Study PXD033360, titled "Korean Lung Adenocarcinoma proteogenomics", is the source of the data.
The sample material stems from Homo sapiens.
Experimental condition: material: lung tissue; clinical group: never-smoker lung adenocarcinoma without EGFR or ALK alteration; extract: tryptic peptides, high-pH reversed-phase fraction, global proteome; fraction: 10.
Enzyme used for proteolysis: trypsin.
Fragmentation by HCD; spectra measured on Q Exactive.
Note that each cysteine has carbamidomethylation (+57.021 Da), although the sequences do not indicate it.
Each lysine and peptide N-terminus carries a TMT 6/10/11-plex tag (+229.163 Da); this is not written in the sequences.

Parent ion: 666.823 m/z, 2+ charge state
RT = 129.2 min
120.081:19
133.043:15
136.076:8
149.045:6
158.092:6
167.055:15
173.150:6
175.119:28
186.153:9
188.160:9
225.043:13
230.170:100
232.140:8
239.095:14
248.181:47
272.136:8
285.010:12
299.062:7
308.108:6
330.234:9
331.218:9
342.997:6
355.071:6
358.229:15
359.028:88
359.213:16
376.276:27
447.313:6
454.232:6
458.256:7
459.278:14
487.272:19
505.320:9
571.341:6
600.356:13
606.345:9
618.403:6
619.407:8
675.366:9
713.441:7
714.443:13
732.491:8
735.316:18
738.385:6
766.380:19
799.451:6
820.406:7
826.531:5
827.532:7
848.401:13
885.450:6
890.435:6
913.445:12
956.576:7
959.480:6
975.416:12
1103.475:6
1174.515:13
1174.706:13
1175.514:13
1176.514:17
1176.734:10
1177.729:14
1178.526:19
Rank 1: QTFCFMNR [very strong]
PTMs: only the fixed ones
Theoretical neutral mass: 1331.6318 Da
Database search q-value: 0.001
Protein match: Actin filament-associated protein 1 (AFAP1, Q8N556)
Residues: 468-475
Taxon: Homo sapiens
Explained peaks: 120.081: imm F; 133.043: imm C(cam); 158.092: y1-NH3; 175.119: y1; 230.170: whole tag; 272.136: y2-NH3; 330.234: a1; 358.229: b1; 459.278: b2; 606.345: b3; 738.385: a4; 766.380: b4; 885.450: a5; 913.445: b5; 975.416: y7